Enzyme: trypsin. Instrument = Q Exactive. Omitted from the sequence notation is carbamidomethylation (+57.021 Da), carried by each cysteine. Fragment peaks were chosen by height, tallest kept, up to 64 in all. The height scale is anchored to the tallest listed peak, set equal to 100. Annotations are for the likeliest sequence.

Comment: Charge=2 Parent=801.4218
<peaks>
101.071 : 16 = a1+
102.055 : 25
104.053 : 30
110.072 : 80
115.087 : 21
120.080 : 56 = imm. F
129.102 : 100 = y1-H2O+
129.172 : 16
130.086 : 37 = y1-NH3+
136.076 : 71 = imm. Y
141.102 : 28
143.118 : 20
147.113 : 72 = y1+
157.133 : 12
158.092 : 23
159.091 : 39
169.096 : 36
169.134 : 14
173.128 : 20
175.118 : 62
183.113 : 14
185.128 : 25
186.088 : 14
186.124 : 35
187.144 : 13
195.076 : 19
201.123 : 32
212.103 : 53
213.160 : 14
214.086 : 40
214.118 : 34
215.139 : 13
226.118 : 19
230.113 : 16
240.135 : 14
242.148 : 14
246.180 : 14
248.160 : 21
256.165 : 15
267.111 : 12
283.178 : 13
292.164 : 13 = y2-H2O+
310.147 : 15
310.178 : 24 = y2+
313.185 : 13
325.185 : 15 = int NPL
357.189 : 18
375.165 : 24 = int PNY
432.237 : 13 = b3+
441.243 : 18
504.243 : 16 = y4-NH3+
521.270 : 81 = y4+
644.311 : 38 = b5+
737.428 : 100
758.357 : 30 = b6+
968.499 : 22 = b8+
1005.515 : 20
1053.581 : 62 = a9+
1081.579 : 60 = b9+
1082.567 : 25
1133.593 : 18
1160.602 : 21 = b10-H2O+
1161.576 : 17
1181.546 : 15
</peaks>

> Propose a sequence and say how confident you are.
QFRPDNPLLPNYK
How sure: 99%

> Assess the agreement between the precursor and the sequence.
A theoretical m/z of 801.4254 puts the error at -4.4 ppm.